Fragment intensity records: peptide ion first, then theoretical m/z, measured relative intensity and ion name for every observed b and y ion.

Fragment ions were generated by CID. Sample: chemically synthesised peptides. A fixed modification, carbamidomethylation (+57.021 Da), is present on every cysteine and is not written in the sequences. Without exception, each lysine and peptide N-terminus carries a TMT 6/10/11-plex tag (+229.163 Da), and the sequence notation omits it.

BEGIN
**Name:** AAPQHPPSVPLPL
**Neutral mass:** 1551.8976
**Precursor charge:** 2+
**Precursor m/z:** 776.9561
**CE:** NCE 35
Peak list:
662.8824 = 100% = b11(2+)
734.4147 = 75% = b5
819.4974 = 49% = y8
1114.6206 = 34% = b9
557.8140 = 27% = b9(2+)
711.4088 = 16% = b12(2+)
591.3375 = 11% = y11(2+)
597.3558 = 10% = b4
1324.7574 = 9% = b11
372.2444 = 8% = b2
229.1547 = 7% = y2
439.2915 = 6% = y4
1181.6677 = 6% = y11
301.2073 = 5% = b1
508.2798 = 5% = b8(2+)
606.3403 = 5% = b10(2+)
722.4447 = 4% = y7
416.2374 = 3% = b6(2+)
542.8111 = 3% = y10(2+)
1252.7048 = 3% = y12
831.4675 = 2% = b6
956.5564 = 2% = y9
1015.5522 = 2% = b8
1084.6150 = 2% = y10
538.3599 = 1% = y5
625.3920 = 1% = y6
END

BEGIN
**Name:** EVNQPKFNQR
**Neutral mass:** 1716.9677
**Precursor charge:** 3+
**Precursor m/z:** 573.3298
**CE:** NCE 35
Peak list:
772.4353 = 100% = b9(2+)
708.4060 = 68% = b8(2+)
680.3884 = 59% = y9(2+)
509.8034 = 45% = y6(2+)
651.3845 = 41% = b7(2+)
359.2128 = 39% = b1
700.3827 = 32% = b4
458.2812 = 30% = b2
630.8541 = 20% = y8(2+)
175.1190 = 14% = y1
577.8503 = 14% = b6(2+)
1018.5995 = 9% = y6
303.1775 = 7% = y2
417.2205 = 5% = y3
461.2770 = 5% = y5(2+)
797.4355 = 5% = b5
END

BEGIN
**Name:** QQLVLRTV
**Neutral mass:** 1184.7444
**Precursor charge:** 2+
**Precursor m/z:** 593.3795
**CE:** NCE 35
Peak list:
484.3161 = 100% = b6(2+)
698.4398 = 91% = b4
534.8400 = 69% = b7(2+)
811.5239 = 58% = b5
828.5302 = 57% = y7
358.2288 = 47% = b1
486.2874 = 39% = b2
599.3714 = 34% = b3
700.4716 = 29% = y6
488.3191 = 20% = y4
587.3875 = 14% = y5
375.2350 = 13% = y3
219.1339 = 8% = y2
END

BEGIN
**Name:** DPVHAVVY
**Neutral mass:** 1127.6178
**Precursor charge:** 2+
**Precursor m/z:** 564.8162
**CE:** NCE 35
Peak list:
474.2792 = 100% = b7(2+)
424.7450 = 87% = b6(2+)
375.2108 = 47% = b5(2+)
339.6923 = 10% = b4(2+)
345.1971 = 4% = b1
541.3184 = 4% = b3
678.3773 = 4% = b4
749.4144 = 3% = b5
848.4828 = 3% = b6
281.1496 = 2% = y2
784.4352 = 2% = y7
588.3140 = 1% = y5
END

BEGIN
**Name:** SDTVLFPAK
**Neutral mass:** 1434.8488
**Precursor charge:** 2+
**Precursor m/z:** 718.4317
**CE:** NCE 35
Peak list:
544.3656 = 100% = y3
892.4977 = 66% = b6
745.4293 = 53% = b5
691.4340 = 48% = y4
632.3453 = 43% = b4
432.2292 = 41% = b2
804.5181 = 35% = y5
1004.6342 = 30% = y7
376.2757 = 26% = y1
533.2769 = 15% = b3
317.2022 = 7% = b1
903.5865 = 7% = y6
1060.5876 = 7% = b8
1119.6611 = 5% = y8
447.3128 = 4% = y2
560.3342 = 2% = y8(2+)
502.8207 = 1% = y7(2+)
989.5505 = 1% = b7
END

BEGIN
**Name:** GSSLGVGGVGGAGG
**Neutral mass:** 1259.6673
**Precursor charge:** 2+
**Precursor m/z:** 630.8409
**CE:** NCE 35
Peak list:
730.4297 = 100% = b6
531.2521 = 90% = y8
943.5410 = 69% = b9
574.3398 = 45% = b4
318.1408 = 31% = y5
687.3420 = 28% = y10
787.4511 = 24% = b7
1000.5625 = 21% = b10
474.2307 = 17% = y7
844.4726 = 10% = b8
261.1194 = 7% = y4
417.2092 = 7% = y6
461.2557 = 7% = b3
800.4261 = 7% = y11
1057.5840 = 7% = b11
287.1917 = 3% = b1
374.2237 = 3% = b2
END

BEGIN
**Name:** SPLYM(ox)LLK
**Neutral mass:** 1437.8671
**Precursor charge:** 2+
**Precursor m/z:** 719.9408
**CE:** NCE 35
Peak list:
317.2022 = 100% = b1
1122.6794 = 100% = y7
376.2757 = 92% = y1
561.8433 = 67% = y7(2+)
690.4024 = 67% = b4
489.3598 = 58% = y2
602.4438 = 50% = y3
527.3391 = 33% = b3
912.5426 = 33% = y5
1063.6060 = 33% = b7
749.4792 = 25% = y4
837.4378 = 25% = b5
950.5219 = 25% = b6
END

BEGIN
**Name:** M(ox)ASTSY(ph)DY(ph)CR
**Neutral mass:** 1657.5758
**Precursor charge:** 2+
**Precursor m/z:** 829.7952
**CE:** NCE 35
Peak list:
578.1793 = 100% = y3
1081.4110 = 41% = b7
448.2427 = 27% = b2
1211.3477 = 27% = y8
1282.3848 = 24% = y9
377.2056 = 22% = b1
1124.3156 = 21% = y7
1023.2679 = 19% = y6
723.3544 = 15% = b5
535.2748 = 13% = b3
636.3224 = 12% = b4
693.2062 = 12% = y4
936.2358 = 11% = y5
966.3841 = 8% = b6
1484.4713 = 6% = b9
335.1496 = 5% = y2
641.6960 = 4% = y9(2+)
1324.4407 = 4% = b8
562.6614 = 2% = y7(2+)
606.1774 = 2% = y8(2+)
END

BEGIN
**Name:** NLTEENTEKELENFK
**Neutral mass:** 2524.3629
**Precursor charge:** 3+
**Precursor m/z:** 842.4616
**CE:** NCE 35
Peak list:
823.9355 = 100% = b10(2+)
944.9988 = 83% = b12(2+)
376.2757 = 78% = y1
683.4108 = 72% = y7(2+)
759.4142 = 67% = b9(2+)
1035.0438 = 67% = y13(2+)
880.4775 = 61% = b11(2+)
637.3871 = 56% = y3
766.4297 = 56% = y4
919.9987 = 50% = y11(2+)
798.4559 = 44% = y9(2+)
816.4301 = 44% = b5
879.5137 = 44% = y5
1075.5546 = 44% = b14(2+)
344.2131 = 39% = b1
1002.0203 = 39% = b13(2+)
1091.5858 = 39% = y14(2+)
1160.5632 = 39% = b8
687.3875 = 33% = b4
984.5200 = 33% = y12(2+)
523.3442 = 28% = y2
855.4774 = 28% = y10(2+)
1008.5563 = 28% = y6
457.2972 = 22% = b2
747.9321 = 22% = y8(2+)
930.4730 = 22% = b6
558.3448 = 11% = b3
1031.5206 = 11% = b7
1365.8142 = 6% = y7
END

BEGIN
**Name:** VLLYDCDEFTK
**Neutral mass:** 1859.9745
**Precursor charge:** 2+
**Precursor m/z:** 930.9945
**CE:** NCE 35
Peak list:
833.4970 = 100% = b5
1028.4921 = 85% = y6
753.4344 = 63% = y4
1306.5823 = 59% = y8
1108.5546 = 53% = b7
1143.5189 = 50% = y7
442.3227 = 49% = b2
555.4067 = 44% = b3
1532.7504 = 37% = y10
718.4701 = 34% = b4
1419.6664 = 32% = y9
329.2386 = 30% = b1
624.3918 = 25% = y3
376.2757 = 20% = y1
1237.5972 = 17% = b8
868.4614 = 16% = y5
477.3234 = 14% = y2
1384.6656 = 10% = b9
993.5276 = 6% = b6
1485.7133 = 6% = b10
653.7948 = 2% = y8(2+)
766.8788 = 2% = y10(2+)
572.2631 = 1% = y7(2+)
710.3368 = 1% = y9(2+)
END

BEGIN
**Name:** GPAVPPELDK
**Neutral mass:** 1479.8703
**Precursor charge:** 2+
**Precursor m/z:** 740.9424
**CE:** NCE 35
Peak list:
927.5349 = 100% = y6
554.3500 = 77% = b4
455.2816 = 30% = b3
376.2757 = 27% = y1
1105.6091 = 15% = b9
604.3867 = 8% = y3
464.2711 = 7% = y6(2+)
830.4821 = 6% = y5
287.1917 = 5% = b1
877.4981 = 4% = b7
1026.6033 = 4% = y7
1194.6931 = 4% = y9
491.3027 = 3% = y2
733.4293 = 2% = y4
384.2444 = 1% = b2
597.8502 = 1% = y9(2+)
651.4027 = 1% = b5
990.5822 = 1% = b8
END

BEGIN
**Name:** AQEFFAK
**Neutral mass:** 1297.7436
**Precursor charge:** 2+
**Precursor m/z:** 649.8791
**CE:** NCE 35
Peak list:
741.4497 = 100% = y4
558.3085 = 88% = b3
594.3813 = 61% = y3
852.4453 = 53% = b5
998.5508 = 51% = y6
376.2757 = 50% = y1
870.4922 = 50% = y5
447.3128 = 49% = y2
705.3769 = 44% = b4
923.4824 = 41% = b6
301.2073 = 40% = b1
429.2659 = 34% = b2
END